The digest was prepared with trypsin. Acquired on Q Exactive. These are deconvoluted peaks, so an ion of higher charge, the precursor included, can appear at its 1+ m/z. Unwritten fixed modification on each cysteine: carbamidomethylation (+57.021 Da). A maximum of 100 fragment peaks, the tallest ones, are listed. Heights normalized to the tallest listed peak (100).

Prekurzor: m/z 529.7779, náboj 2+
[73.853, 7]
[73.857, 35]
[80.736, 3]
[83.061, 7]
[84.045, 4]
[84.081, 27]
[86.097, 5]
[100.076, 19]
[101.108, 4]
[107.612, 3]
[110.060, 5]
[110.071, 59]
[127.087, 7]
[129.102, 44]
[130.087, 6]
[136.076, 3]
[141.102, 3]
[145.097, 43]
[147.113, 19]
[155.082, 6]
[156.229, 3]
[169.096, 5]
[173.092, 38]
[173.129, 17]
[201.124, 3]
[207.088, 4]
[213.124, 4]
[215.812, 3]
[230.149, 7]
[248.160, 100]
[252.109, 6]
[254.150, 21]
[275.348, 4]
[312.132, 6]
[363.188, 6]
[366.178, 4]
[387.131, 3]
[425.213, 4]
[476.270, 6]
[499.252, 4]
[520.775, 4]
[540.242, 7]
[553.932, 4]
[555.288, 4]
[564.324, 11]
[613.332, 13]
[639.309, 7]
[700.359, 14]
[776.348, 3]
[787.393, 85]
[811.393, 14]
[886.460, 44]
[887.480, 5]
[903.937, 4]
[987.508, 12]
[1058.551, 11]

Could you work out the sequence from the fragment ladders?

The neutral mass of the precursor (m/z 529.7779, 2+) is 1057.541 Da.

y ladder from the C-terminus, baseline water + proton = 19.018:
y1 147.113: +128.095 = K
y2 248.160: +101.047 = T
y3 363.188: +115.028 = D
y4 476.270: +113.082 = L/I
y5 613.332: +137.062 = H
y6 700.359: +87.027 = S
y7 787.393: +87.034 = S
y8 886.460: +99.067 = V
y9 987.508: +101.048 = T
Delta mass, final y ion to intact peptide (MH+): 71.04 = A

b series, N-terminal end first, starting from the mass of a proton (1.007):
b2 173.092: +172.085 = a gap, perhaps A + T
b? 811.393: +638.301 = a stretch that the mass alone does not identify
Remainder from the last b ion to MH+ minus water: 229.14 = a gap, perhaps K + T

The spectrum is assigned to ATVSSHIDTK, calculated mass 1057.540 Da. Caveat: nothing in these steps tells L from I.

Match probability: 99%
Explained peaks: y(1) at 147.113; y(2) at 248.160; y(3) at 363.188; y(4) at 476.270; y(5) at 613.332; y(6) at 700.359; y(7) at 787.393; y(8) at 886.460; y(9) at 987.508; b(2) at 173.092; b(8) at 811.393; y(1)-H2O at 129.102; y(1)-NH3 at 130.087; y(2)-H2O at 230.149; b(2)-H2O at 155.082; b(3)-H2O at 254.150; a(2) at 145.097; precursor-H2O 2+ at 520.775; precursor at 1058.551; int TV-CO at 173.129; int TV at 201.124; int SSH at 312.132; int HID at 366.178; int SSHI at 425.213; imm. K-NH3 at 84.081; imm. L/I at 86.097; imm. K at 101.108; imm. H at 110.071